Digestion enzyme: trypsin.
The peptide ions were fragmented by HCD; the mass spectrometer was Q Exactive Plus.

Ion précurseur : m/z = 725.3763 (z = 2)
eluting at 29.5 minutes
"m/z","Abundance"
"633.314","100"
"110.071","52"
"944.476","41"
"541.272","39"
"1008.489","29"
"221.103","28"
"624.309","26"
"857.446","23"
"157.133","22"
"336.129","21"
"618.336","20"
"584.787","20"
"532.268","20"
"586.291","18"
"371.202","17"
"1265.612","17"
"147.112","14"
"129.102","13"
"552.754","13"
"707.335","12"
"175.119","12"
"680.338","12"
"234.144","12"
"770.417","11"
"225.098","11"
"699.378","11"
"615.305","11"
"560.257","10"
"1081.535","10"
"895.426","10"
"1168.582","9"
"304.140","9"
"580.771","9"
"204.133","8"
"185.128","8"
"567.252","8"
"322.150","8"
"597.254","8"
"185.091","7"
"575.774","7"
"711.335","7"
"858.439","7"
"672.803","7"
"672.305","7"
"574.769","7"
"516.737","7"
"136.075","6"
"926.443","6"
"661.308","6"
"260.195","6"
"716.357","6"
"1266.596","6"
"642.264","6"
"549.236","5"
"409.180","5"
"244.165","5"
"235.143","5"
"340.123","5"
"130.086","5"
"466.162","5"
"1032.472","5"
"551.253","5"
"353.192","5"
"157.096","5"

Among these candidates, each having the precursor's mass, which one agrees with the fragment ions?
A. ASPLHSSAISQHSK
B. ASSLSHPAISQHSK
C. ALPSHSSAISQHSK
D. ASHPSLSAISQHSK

Answer C: ALPSHSSAISQHSK.

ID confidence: almost certain
Fragment ions:
  147.112 y1
  234.144 y2
  371.202 y3
  586.291 y5
  699.378 y6
  770.417 y7
  857.446 y8
  944.476 y9
  1081.535 y10
  541.272 y10^2
  584.787 y11^2
  1265.612 y12
  633.314 y12^2
  185.128 b2
  680.338 b7
  129.102 y1-H2O
  130.086 y1-NH3
  353.192 y3-H2O
  532.268 y10-H2O^2
  624.309 y12-H2O^2
  157.133 a2
  157.096 PS-CO internal
  185.091 PS internal
  225.098 SH internal
  304.140 PSH-H2O internal
  322.150 PSH internal
  409.180 PSHS internal
  567.252 PSHSSA internal
  110.071 imm H